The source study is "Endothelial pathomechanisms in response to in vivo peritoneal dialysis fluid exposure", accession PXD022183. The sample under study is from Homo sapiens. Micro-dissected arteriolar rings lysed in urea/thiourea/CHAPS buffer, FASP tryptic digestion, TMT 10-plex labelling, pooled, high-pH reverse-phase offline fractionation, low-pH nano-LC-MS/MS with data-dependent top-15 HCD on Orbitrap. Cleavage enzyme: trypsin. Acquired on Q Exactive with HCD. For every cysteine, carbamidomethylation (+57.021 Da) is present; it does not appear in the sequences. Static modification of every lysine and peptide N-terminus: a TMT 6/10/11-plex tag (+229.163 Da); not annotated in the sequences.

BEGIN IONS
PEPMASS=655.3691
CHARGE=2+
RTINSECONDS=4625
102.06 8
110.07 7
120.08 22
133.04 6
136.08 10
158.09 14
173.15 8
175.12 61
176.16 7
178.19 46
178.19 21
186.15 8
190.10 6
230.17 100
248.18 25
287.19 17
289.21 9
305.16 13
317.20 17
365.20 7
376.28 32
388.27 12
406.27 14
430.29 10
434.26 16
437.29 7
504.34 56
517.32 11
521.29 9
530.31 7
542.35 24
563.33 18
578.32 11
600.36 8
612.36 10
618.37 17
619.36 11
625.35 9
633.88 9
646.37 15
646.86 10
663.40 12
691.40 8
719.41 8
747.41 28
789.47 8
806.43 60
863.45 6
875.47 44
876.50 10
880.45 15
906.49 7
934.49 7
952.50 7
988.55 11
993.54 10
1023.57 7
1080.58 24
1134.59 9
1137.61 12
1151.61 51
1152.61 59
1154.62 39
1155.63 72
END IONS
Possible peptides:
* SLSTEQLFR, 0.99
Chemical formula: C55[13C]4H97N14[15N]O18 | Precursor mass error: -0.3 ppm | Share of listed intensity explained: 36% | Backbone bonds with an ion: 8 of 8 | Protein match: Armadillo repeat-containing protein 8 (ARMC8, Q8IUR7) | Location: 510-518 | Taxon: Homo sapiens | Observed mass: 1308.724 Da | Order not shown by the fragments: none
Assigned peaks: imm E (102.06), imm F (120.08), y1-NH3 (158.09), y1 (175.12), intact tag (230.17), a1 (289.21), y2-NH3 (305.16), b1 (317.20), b2 (430.29), b3 (517.32), y4 (563.33), b4-H2O (600.36), b4 (618.37), parent-H2O(2+) (646.37), parent-NH3(2+) (646.86), a5 (719.41), b5 (747.41), b6 (875.47), y7 (880.45), b7 (988.55), y8 (993.54)